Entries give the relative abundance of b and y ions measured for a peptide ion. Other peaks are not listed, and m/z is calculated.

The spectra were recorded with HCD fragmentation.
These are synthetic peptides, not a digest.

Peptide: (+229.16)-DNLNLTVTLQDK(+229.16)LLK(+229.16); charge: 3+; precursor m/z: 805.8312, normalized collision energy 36
345.197 24 b1
376.276 59 y1
459.240 21 b2
480.355 100 y4++
489.360 28 y2
537.868 9 y5++
572.324 20 b3
601.897 14 y6++
658.439 17 y7++
686.367 39 b4
708.963 17 y8++
758.497 11 y9++
799.451 29 b5
809.021 16 y10++
865.563 11 y11++
900.499 25 b6
907.525 18 b12++
922.585 21 y12++
959.702 12 y4
964.067 19 b13++
979.127 5 y13++
999.567 18 b7
1020.609 18 b14++
1036.148 14 y14++
1074.729 12 y5
1100.615 12 b8
1202.787 15 y6
1213.699 7 b9
1315.871 8 y7
1341.758 5 b10
1416.919 14 y8
1456.785 26 b11
1515.987 3 y9

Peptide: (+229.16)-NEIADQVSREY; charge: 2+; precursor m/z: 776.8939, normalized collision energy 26
311.124 1 y2
344.213 11 b1
467.225 2 y3
473.256 24 b2
554.257 6 y4
586.340 16 b3
621.836 22 b9++
653.325 3 y5
657.377 10 b4
686.357 25 b10++
772.404 100 b5
781.384 93 y6
896.411 6 y7
900.462 18 b6
967.448 15 y8
999.531 14 b7
1080.532 16 y9
1086.563 5 b8
1209.575 8 y10

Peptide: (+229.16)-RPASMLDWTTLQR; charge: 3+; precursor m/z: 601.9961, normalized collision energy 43
175.119 84 y1
193.639 4 b1++
277.684 3 b3++
303.178 12 y2
321.200 17 b4++
386.271 14 b1
386.720 17 b5++
416.262 12 y3
443.263 8 b6++
500.776 100 b7++
517.309 25 y4
554.361 2 b3
593.816 10 b8++
618.357 33 y5
641.393 11 b4
644.339 5 b9++
694.863 2 b10++
772.434 9 b5
804.436 34 y6
885.518 3 b6
919.463 17 y7
1000.545 21 b7
1032.547 5 y8
1418.710 2 y12

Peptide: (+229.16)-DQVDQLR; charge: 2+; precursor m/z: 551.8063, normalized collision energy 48
175.119 100 y1
288.203 12 y2
345.197 61 b1
416.262 70 y3
473.256 82 b2
531.289 6 y4
572.324 21 b3
630.357 4 y5
687.351 63 b4
758.416 20 y6
815.410 9 b5

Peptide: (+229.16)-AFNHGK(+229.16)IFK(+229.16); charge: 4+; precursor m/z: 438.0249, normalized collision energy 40
301.207 59 b1
350.192 14 b4++
371.891 4 b6+++
376.276 77 y1
378.703 12 b5++
396.594 4 y6+++
448.276 51 b2
523.344 58 y2
525.857 56 y5++
557.332 3 b6++
562.319 100 b3
594.387 4 y6++
636.428 25 y3
699.378 3 b4
756.399 6 b5